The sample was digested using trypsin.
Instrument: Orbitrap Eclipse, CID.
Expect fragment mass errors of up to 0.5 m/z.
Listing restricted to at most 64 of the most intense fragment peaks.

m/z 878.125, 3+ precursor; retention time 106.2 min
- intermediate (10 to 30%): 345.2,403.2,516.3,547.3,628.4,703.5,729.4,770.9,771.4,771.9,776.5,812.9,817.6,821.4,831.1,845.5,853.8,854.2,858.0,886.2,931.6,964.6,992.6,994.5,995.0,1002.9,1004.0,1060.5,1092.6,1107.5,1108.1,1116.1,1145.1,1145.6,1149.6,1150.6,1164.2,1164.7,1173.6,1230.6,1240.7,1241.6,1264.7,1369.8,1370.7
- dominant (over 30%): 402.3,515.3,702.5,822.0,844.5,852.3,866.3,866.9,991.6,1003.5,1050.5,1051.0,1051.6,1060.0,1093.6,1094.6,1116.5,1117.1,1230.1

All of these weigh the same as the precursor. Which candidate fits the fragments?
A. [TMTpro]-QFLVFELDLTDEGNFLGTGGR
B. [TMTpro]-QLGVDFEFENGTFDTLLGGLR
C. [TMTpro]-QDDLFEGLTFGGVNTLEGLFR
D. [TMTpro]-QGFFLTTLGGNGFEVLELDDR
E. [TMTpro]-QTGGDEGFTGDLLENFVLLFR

Select B ([TMTpro]-QLGVDFEFENGTFDTLLGGLR). How many b and y ions does each candidate match? 1 for A, 15 for B, 1 for C, 1 for D and 4 for E.

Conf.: near certain
Fragment ions: 1116.5 [b17++] | 1093.6 [b7+] | 402.3 [y4+] | 515.3 [y5+] | 844.5 [y8+] | 1094.6 [b7+ isotope] | 1003.5 [b15++] | 702.5 [b4+] | 991.6 [y9+] | 1230.1 [b20++] | 1050.5 [b16-H2O++] | 1145.1 [b18++] | 817.6 [b5+] | 1092.6 [y10+] | 992.6 [y9+ isotope] | 845.5 [y8+ isotope] | 1149.6 [y11+] | 1240.7 [b8+] | 516.3 [y5+ isotope] | 729.4 [y7+] | 628.4 [y6+] | 403.2 [y4+ isotope] | 964.6 [b6+] | 1241.6 [b8+ isotope] | 1369.8 [b9+] | 1370.7 [b9+ isotope] | 1164.2 [b19-H2O++] | 821.4 [b12++] | 345.2 [y3+] | 886.2 [b13-H2O++] | 703.5 [b4+ isotope]